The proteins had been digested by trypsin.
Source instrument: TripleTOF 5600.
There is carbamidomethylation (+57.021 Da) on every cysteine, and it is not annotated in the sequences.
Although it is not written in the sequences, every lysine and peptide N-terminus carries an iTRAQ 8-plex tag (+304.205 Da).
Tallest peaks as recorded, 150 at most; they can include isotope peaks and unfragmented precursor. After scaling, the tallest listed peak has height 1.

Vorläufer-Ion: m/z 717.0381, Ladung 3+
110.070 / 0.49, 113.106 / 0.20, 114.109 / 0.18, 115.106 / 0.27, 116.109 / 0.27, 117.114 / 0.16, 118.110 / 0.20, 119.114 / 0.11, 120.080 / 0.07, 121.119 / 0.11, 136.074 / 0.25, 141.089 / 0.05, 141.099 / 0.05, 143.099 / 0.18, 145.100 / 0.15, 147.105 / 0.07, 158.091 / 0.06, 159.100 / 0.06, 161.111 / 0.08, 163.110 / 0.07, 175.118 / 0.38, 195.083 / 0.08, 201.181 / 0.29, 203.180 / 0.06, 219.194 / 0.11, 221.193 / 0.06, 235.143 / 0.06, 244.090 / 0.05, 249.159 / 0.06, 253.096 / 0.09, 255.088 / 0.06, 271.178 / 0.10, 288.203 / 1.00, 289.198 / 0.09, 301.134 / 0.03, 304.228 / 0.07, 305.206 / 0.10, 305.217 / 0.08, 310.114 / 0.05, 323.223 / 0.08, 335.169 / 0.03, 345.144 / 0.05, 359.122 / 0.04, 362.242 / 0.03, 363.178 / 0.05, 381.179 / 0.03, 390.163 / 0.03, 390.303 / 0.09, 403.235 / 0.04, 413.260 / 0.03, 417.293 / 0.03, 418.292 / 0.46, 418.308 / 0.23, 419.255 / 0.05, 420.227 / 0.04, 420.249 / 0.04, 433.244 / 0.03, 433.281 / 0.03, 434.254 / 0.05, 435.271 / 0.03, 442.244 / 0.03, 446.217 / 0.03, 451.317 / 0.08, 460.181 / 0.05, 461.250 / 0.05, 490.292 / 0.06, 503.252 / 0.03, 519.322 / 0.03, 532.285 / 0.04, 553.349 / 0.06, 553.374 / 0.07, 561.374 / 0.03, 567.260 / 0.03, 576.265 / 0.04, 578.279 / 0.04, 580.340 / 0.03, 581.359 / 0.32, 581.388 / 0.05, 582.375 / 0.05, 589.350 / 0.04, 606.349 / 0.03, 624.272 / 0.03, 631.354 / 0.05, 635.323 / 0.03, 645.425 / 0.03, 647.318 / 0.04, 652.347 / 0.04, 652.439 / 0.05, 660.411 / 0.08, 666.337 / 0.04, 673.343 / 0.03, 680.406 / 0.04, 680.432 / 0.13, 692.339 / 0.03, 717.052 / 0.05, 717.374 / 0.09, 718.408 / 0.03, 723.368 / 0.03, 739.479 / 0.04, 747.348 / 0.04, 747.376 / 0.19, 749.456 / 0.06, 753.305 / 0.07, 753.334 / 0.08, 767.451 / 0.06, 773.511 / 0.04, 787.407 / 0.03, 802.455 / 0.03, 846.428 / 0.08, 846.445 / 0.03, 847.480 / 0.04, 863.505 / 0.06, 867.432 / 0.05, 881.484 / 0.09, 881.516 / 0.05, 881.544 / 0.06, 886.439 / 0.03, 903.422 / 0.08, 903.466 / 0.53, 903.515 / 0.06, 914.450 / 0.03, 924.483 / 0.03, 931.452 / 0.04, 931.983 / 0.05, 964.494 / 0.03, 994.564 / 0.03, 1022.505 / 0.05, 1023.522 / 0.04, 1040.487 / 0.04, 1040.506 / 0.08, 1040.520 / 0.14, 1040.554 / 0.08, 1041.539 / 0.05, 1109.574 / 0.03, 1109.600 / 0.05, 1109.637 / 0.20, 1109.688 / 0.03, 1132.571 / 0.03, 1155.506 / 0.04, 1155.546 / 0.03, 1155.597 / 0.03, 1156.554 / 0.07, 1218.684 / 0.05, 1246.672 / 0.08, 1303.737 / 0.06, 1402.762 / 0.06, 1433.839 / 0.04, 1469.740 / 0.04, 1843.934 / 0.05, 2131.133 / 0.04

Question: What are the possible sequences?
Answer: LYVSNLDHGVTNEDIR
Estimated confidence: 0.99
Next best: none found

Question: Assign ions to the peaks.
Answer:
y2 288.203
y8 903.466
imm(H) 110.070
b1 418.292
y1 175.118
b2 581.359
reporter ion 116.109
reporter ion 115.106
imm(Y) 136.074
reporter ion 113.106
reporter ion 118.110
y6 747.376
reporter ion 114.109
reporter ion 117.114
b3 680.432
reporter ion 121.119
reporter ion 119.114
y2-NH3 271.178
a1 390.303
y9 1040.506
b8 1246.672
y7 846.428
a2 553.374
y1-NH3 158.091
b4 767.451
b5-H2O 863.505
b10 1402.762
b4-H2O 749.456
internal-DHG 310.114
internal-NE 244.090
a3 652.439
b14-H2O 1843.934
a8 1218.684
y9-H2O 1022.505
b5 881.516
b7 1109.600
b14^2+ 931.452
y3 403.235
y10^2+ 578.279
internal-NED 359.122
b9^2+ 652.347
y8-NH3 886.439
y10 1155.546

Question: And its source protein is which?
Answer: RRM domain-containing protein (Ahy_A03g011316, A0A445DQD6), residues 105 to 120.

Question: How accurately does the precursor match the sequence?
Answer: m/z calculated: 717.0445. Resulting error: -9.0 ppm.